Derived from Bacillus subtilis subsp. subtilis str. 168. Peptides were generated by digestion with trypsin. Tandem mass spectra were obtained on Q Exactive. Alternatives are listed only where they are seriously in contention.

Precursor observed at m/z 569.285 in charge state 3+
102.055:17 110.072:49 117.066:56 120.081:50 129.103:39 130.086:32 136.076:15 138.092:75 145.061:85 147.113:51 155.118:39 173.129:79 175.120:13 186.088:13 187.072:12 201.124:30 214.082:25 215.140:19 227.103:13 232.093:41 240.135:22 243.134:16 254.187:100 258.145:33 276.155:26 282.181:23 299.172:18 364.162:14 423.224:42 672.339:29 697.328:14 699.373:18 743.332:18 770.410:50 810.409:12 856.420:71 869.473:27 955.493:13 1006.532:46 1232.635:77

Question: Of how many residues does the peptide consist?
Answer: It contains 15 residues.

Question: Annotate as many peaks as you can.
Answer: y1 147.113, y2 276.155, y3 423.224, y5 699.373, y6 770.410, y7 869.473, y8 1006.532, y10 1232.635, b2 145.061, b3 232.093, y1-H2O 129.103, y1-NH3 130.086, y2-H2O 258.145, y11-H2O²⁺ 672.339, b3-H2O 214.082, a2 117.066, internal SL-CO 173.129, internal SL 201.124, internal LE-CO 215.140, internal EP 227.103, internal LE 243.134, internal PEH 364.162, internal PEHVAY 697.328, immonium E 102.055, immonium H 110.072, immonium F 120.081, immonium Y 136.076

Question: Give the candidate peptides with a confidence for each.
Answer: {"SGSLEPEHVAYIFEK": "99%"}

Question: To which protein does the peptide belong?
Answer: Uncharacterized ATPase YjoB (yjoB, O34703), residues 66 to 80.

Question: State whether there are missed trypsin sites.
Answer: Zero.

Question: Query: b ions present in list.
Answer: b2 and b3.